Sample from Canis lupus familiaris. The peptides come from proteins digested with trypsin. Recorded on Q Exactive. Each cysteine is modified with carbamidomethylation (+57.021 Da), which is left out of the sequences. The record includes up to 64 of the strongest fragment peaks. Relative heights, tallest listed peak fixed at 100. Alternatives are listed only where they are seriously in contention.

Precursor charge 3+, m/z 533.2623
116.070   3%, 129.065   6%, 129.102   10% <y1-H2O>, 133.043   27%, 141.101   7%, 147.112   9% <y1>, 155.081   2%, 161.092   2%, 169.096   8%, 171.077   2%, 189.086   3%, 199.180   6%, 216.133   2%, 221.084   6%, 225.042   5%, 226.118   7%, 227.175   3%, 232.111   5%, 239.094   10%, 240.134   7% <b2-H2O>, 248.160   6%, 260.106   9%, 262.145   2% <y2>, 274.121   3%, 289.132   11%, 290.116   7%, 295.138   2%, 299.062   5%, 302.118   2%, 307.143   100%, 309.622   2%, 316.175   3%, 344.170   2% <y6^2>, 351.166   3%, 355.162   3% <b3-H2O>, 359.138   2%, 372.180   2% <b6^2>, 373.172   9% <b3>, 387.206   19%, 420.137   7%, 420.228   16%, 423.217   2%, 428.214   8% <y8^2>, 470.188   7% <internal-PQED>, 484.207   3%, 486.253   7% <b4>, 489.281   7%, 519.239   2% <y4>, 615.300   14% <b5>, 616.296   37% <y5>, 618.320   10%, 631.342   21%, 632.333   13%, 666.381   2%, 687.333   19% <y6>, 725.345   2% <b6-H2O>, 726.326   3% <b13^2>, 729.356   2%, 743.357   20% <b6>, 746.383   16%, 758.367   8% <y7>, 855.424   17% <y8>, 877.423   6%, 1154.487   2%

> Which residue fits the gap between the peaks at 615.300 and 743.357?
The spacing comes out at 128.057. That corresponds to glutamine (Q), residue mass 128.059.

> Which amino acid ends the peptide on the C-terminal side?
Lysine (K).

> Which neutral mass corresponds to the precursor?
1596.765 Da, i.e. (m/z − 1.00728) × 3.

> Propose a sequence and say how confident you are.
KEDLEQPAAPQEDK
Confidence: almost certain

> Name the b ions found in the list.
b3, b4, b5, b6 and b13.

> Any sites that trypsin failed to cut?
The missed-cleavage count is 1, with no cut after K1.

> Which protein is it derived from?
Gamma-synuclein (SNCG, A0A8C0LYY3), residues 97 to 110.

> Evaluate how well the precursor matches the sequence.
The m/z calculates to 533.2617, so the error is +1.2 ppm.